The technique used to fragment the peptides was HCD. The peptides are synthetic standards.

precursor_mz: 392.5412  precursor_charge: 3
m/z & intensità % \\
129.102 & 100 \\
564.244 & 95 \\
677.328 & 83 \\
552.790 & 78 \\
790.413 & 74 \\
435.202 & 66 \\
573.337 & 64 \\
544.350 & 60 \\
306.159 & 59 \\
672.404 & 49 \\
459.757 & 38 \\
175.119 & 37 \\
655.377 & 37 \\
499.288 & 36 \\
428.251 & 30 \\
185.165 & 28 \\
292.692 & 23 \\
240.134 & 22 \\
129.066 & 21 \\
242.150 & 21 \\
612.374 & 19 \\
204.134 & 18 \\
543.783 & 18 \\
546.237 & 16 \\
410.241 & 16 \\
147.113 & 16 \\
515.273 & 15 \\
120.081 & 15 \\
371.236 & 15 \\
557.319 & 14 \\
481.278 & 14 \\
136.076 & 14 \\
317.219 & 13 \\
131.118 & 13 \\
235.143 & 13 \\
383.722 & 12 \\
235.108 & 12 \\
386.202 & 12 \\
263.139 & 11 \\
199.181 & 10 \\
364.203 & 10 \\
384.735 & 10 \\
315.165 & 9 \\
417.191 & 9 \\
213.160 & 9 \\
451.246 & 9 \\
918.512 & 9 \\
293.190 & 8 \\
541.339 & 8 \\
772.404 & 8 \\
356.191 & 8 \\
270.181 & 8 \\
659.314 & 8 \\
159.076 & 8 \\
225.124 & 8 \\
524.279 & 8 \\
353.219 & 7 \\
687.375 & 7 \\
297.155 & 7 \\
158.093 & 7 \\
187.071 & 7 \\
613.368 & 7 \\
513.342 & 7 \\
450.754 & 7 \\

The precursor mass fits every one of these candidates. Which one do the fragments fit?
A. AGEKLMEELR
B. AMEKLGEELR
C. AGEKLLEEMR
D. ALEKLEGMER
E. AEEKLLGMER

C fits best. In terms of matched b and y ions, the counts are 10 for A, 2 for B, 14 for C, 3 for D and 3 for E.

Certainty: high, 99%
Peak annotations:
- 564.244: y4
- 677.328: y5
- 552.790: y9²⁺
- 790.413: y6
- 435.202: y3
- 306.159: y2
- 459.757: y7²⁺
- 175.119: y1
- 499.288: b5
- 428.251: internal-GEKL
- 129.066: b2
- 612.374: b6
- 543.783: y9-H2O²⁺
- 546.237: y4-H2O
- 515.273: y8-H2O²⁺
- 481.278: b5-H2O
- 386.202: b4
- 315.165: internal-GEK
- 417.191: y3-H2O
- 451.246: y7-NH3²⁺
- 918.512: y7
- 772.404: y6-H2O
- 659.314: y5-H2O
- 159.076: internal-GE-CO
- 524.279: y8²⁺
- 297.155: internal-GEK-H2O
- 158.093: y1-NH3
- 187.071: internal-GE
- 450.754: y7-H2O²⁺